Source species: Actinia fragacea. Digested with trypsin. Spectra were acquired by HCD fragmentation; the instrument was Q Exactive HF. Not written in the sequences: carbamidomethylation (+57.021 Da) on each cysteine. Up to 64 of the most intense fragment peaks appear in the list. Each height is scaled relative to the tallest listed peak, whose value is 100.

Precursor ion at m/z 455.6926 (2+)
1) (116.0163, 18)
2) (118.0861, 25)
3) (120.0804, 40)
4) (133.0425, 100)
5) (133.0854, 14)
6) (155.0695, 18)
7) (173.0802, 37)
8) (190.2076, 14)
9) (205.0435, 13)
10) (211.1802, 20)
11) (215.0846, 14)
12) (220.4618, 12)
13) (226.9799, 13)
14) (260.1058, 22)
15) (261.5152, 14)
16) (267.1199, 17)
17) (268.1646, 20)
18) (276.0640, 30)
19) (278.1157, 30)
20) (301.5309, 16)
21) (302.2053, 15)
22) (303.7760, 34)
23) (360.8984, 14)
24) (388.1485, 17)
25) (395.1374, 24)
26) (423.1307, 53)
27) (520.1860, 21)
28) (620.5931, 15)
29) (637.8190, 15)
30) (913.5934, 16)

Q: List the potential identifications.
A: {"CDFPICV": 0.95}

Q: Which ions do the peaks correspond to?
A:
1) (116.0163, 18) [none]
2) (118.0861, 25) [y1]
3) (120.0804, 40) [immonium F]
4) (133.0425, 100) [a1]
5) (133.0854, 14) [none]
6) (155.0695, 18) [none]
7) (173.0802, 37) [none]
8) (190.2076, 14) [none]
9) (205.0435, 13) [none]
10) (211.1802, 20) [none]
11) (215.0846, 14) [none]
12) (220.4618, 12) [none]
13) (226.9799, 13) [none]
14) (260.1058, 22) [y2-18]
15) (261.5152, 14) [none]
16) (267.1199, 17) [none]
17) (268.1646, 20) [none]
18) (276.0640, 30) [b2]
19) (278.1157, 30) [y2]
20) (301.5309, 16) [none]
21) (302.2053, 15) [none]
22) (303.7760, 34) [none]
23) (360.8984, 14) [none]
24) (388.1485, 17) [none]
25) (395.1374, 24) [a3]
26) (423.1307, 53) [b3]
27) (520.1860, 21) [b4]
28) (620.5931, 15) [none]
29) (637.8190, 15) [none]
30) (913.5934, 16) [none]

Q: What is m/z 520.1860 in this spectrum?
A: m/z 520.1860 is b4: the first 4 residues (CDFP), charge 1+.

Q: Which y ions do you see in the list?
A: y1 and y2.

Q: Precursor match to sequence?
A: By calculation the m/z is 455.6935, which means an error of -2.0 ppm.